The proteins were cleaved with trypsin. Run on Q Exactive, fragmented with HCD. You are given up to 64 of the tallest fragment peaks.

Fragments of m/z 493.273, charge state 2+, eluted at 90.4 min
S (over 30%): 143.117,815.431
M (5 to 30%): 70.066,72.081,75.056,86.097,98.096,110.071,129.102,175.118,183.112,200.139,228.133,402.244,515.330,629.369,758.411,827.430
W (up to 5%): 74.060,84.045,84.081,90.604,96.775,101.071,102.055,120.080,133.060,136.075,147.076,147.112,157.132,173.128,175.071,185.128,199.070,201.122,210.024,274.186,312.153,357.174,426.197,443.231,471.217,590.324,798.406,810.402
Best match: [+57.0215]-IGENIQVR (0.60); or [+57.0215]-LGENIQVR (0.25)
The sequence fits with Ile and with Leu.
Neutral mass: 984.531 Da
Annotated peaks for the leading candidate: imm(V) at 72.081, imm(E-H2O) at 84.045, imm(L/I) at 86.097, imm(Q) at 101.071, imm(E) at 102.055, a1 at 143.117, y1 at 175.118, a2 at 200.139, b2 at 228.133, y2 at 274.186, b3 at 357.174, y3 at 402.244, b4 at 471.217, y4 at 515.330, y5 at 629.369, y6 at 758.411, y7-NH3 at 798.406, y7 at 815.431